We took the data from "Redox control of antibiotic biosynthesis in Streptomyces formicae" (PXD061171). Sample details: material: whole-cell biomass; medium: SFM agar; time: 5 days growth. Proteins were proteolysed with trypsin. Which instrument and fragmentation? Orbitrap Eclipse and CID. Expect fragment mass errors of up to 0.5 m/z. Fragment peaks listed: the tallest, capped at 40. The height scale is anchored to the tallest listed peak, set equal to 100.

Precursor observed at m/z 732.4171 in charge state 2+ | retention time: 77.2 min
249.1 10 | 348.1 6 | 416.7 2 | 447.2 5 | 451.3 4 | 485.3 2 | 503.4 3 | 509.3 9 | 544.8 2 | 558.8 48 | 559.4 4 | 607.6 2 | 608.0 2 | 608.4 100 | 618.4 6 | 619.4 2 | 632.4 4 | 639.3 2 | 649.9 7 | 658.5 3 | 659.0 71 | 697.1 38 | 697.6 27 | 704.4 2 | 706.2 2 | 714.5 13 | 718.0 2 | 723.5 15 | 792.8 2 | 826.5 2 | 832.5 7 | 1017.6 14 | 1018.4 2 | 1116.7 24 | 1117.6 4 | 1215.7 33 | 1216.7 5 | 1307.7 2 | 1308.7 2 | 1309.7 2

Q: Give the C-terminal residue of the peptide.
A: Glutamate, E.

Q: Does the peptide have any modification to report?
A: Yes. Mods: a TMTpro tag on the N-terminus.

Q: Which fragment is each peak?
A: y2 +TE 249.1; y3 +V 348.1; y4 +V 447.2; y6 +GQ 632.4; b2 +(tmtpro)-VV 503.4; b3 +D 618.4; b5 +IT 832.5; b7 +GQ 1017.6; b8 +V 1116.7; b9 +V 1215.7; b2-H2O 485.3; b4-NH3 714.5; precursor-H2O^2 723.5; b3 iso1 619.4; b7 iso1 1018.4; b8 iso1 1117.6; b9 iso1 1216.7

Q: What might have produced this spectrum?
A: (tmtpro)-VVDITGQVVTE
Chance of being right: 99%
Alternatives: none close

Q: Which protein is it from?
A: Uncharacterized protein (KY5_6405c, A0A291QIZ3), residues 143 to 153.